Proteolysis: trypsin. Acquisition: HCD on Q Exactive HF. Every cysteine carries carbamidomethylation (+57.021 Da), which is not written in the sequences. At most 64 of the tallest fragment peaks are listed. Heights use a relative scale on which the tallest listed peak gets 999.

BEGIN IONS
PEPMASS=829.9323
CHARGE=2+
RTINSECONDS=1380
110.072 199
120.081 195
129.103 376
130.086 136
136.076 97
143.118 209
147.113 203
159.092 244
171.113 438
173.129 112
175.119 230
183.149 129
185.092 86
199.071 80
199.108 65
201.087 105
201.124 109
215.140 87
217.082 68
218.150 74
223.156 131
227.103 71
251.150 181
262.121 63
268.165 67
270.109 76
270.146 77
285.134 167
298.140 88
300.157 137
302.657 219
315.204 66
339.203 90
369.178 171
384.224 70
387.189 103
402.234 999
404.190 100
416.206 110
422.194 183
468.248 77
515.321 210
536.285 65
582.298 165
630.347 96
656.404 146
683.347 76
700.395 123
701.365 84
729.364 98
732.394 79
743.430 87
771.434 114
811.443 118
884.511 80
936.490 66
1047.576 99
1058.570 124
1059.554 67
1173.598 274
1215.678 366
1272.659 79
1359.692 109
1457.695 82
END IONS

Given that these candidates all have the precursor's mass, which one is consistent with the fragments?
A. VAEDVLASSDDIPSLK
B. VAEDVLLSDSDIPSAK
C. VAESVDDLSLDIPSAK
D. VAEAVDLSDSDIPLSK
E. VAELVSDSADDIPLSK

(C)
Totals of matched b and y ions: 4 for A, 8 for B, 13 for C, 4 for D and 4 for E.

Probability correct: 99%
Peak identities: 129.103 y1-H2O, 130.086 y1-NH3, 143.118 a2, 147.113 y1, 171.113 b2, 201.124 y2-NH3, 218.150 y2, 300.157 b3, 369.178 b4-H2O, 384.224 y4-H2O, 387.189 b4, 402.234 y4, 468.248 b5-H2O, 515.321 y5, 630.347 y6, 743.430 y7, 1058.570 y10, 1173.598 y11, 1272.659 y12, 1359.692 y13